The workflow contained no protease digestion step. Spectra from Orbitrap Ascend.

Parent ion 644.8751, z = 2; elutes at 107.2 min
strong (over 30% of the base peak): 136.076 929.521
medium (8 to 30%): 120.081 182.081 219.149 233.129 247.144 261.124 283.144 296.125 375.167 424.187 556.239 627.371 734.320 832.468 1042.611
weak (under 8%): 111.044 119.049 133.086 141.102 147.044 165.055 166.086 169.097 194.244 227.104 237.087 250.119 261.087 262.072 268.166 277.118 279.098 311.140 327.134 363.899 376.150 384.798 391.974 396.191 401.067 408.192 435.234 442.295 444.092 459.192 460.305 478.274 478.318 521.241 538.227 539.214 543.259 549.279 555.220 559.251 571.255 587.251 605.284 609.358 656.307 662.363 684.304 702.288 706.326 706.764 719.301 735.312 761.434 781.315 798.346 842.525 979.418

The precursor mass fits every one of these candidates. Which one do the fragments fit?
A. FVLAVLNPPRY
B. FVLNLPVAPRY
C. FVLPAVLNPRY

C: FVLPAVLNPRY. b and y ions matched in the spectrum: 5 for A, 5 for B and 9 for C.

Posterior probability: 0.99
Peak identities: 929.521 y8; 136.076 immonium Y; 219.149 a2; 120.081 immonium F; 1042.611 y9; 182.081 y1; 247.144 b2; 832.468 y7; 662.363 y5; 761.434 y6; 169.097 int(PA); 549.279 y4; 268.166 int(PAV); 141.102 int(PA-CO); 435.234 y3
Probably co-isolated: YFPYYPYNY, 2+, precursor 645.28. Ions: 296.125 y2; 311.140 b2; 408.192 b3; 556.239 y4; 571.255 b4; 719.301 y5; 734.320 b5; 979.418 y7